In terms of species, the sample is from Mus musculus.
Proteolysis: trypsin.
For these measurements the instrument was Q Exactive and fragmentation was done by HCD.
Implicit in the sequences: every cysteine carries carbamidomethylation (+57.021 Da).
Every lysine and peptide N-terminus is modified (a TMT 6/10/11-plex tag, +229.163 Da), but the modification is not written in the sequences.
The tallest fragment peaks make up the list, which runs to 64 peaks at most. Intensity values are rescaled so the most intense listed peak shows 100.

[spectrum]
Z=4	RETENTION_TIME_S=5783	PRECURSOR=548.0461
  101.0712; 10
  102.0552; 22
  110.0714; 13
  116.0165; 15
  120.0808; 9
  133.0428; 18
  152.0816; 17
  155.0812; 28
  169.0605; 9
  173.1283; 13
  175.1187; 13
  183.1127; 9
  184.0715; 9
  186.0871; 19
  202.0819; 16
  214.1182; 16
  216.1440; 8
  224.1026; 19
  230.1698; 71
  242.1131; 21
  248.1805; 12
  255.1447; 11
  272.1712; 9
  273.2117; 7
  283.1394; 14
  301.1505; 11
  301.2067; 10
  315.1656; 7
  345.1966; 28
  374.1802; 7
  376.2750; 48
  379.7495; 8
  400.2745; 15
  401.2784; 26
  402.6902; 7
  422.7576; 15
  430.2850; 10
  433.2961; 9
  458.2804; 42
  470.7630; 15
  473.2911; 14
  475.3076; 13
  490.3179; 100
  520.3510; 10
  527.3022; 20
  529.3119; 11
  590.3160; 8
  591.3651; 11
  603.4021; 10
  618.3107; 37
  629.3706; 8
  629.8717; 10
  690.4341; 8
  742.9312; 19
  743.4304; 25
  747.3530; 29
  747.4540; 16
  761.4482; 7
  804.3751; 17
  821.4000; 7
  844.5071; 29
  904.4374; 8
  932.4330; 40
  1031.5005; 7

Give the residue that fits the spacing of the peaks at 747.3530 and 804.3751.
The interval measures 57.0221 and matches glycine (G), residue mass 57.0215.

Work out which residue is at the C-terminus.
K, lysine.

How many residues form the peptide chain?
A total of 16 residues.

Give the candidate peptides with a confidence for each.
  DICEGQVNSLPGSINK	99%

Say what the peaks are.
imm. Q at 101.0712, imm. E at 102.0552, imm. C(cam) at 133.0428, internal PG at 155.0812, internal NS-H2O at 184.0715, internal GQ at 186.0871, internal NS at 202.0819, internal VN at 214.1182, internal PGS-H2O at 224.1026, whole tag at 230.1698, internal PGS at 242.1131, internal VNS-H2O at 283.1394, internal VNS at 301.1505, internal NSL at 315.1656, b1 at 345.1966, y1 at 376.2750, y6(2+) at 422.7576, a2 at 430.2850, b2 at 458.2804, y2-NH3 at 473.2911, y2 at 490.3179, a3 at 590.3160, y3 at 603.4021, b3 at 618.3107, y10(2+) at 629.3706, y10(2+)+i at 629.8717, y4 at 690.4341, b4 at 747.3530, y5 at 747.4540, b5 at 804.3751, y6 at 844.5071, a6 at 904.4374, b6 at 932.4330, b7 at 1031.5005

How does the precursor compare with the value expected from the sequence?
The error is -0.5 ppm, given a calculated m/z of 548.0464.

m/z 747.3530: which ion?
m/z 747.3530: b4, the first 4 residues (DICE), charge 1+.